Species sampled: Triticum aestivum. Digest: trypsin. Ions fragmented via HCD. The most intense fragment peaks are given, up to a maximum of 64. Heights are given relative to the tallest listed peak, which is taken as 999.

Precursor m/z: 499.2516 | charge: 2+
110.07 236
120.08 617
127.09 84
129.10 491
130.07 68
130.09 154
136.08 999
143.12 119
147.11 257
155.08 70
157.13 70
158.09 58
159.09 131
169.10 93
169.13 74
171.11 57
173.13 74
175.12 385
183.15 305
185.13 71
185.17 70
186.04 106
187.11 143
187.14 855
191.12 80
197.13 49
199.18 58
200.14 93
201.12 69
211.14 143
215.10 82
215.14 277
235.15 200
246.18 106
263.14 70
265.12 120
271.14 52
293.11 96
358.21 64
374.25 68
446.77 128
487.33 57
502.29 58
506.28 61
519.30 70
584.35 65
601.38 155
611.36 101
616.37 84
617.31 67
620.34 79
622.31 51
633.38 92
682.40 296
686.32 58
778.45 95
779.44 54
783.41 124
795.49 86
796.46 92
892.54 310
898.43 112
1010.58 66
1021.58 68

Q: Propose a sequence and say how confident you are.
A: VDYTSWVK, high, 99%

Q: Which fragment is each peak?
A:
mz,ion
129.10,y1-H2O+
130.09,y1-NH3+
136.08,imm. Y
147.11,y1+
159.09,imm. W
187.11,a2+
215.10,b2+
246.18,y2+
519.30,y4+
620.34,y5+
783.41,y6+
898.43,y7+

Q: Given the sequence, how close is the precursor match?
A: Error in ppm: -3.0 (calculated m/z 499.2531).

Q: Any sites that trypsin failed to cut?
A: None were missed.

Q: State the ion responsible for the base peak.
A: mz=136.08; ion=imm. Y; description=the immonium ion of tyrosine

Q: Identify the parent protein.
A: Phytocyanin domain-containing protein (CFC21_023390, A0A9R1EEM9), residues 56 to 63; the same sequence is also encoded elsewhere (other genes: 3).